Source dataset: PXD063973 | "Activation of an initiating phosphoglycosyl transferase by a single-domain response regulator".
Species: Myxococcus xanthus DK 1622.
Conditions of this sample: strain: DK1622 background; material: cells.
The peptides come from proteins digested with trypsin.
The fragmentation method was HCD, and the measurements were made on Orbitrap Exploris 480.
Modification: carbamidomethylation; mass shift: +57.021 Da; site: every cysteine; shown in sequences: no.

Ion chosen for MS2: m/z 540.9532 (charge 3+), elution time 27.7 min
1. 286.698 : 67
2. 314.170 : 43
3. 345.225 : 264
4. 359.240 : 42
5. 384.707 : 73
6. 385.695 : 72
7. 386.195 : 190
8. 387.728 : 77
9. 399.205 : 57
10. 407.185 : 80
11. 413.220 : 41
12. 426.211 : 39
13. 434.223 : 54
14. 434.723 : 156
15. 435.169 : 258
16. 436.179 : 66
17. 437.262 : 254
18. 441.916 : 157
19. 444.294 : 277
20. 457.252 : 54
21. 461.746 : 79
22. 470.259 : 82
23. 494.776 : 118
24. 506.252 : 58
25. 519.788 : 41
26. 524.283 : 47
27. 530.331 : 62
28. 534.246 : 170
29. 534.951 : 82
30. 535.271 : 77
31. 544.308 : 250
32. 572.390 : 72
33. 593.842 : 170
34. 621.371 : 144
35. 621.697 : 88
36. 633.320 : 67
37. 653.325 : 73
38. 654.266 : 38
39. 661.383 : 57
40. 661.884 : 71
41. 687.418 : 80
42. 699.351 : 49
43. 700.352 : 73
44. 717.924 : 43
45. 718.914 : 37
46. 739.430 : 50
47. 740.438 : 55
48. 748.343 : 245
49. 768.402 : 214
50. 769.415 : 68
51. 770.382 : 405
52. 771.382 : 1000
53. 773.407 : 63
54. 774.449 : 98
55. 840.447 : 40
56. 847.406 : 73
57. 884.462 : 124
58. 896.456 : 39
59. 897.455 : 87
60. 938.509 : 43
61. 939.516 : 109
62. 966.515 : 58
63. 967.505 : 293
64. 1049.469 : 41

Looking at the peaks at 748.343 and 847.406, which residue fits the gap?
The gap is 99.063, which matches valine (V), residue mass 99.068.

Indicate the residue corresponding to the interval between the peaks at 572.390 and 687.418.
They sit 115.028 apart, and that matches aspartate (D) (residue mass 115.027).

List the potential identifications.
(pyro)-QWHVVDVSDKVLGR (prob. 0.99)

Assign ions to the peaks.
286.70 y(5)++ | 314.17 internal-VVD | 345.23 y(3) | 387.73 y(7)++ | 407.19 a(3) | 437.26 y(8)++ | 441.92 y(12)+++ | 444.29 y(4) | 494.78 y(9)++ | 506.25 a(4) | 534.25 b(4) | 534.95 parent-H2O+++ | 544.31 y(10)++ | 572.39 y(5) | 593.84 y(11)++ | 633.32 b(5) | 687.42 y(6) | 748.34 b(6) | 774.45 y(7) | 847.41 b(7) | 1049.47 b(9)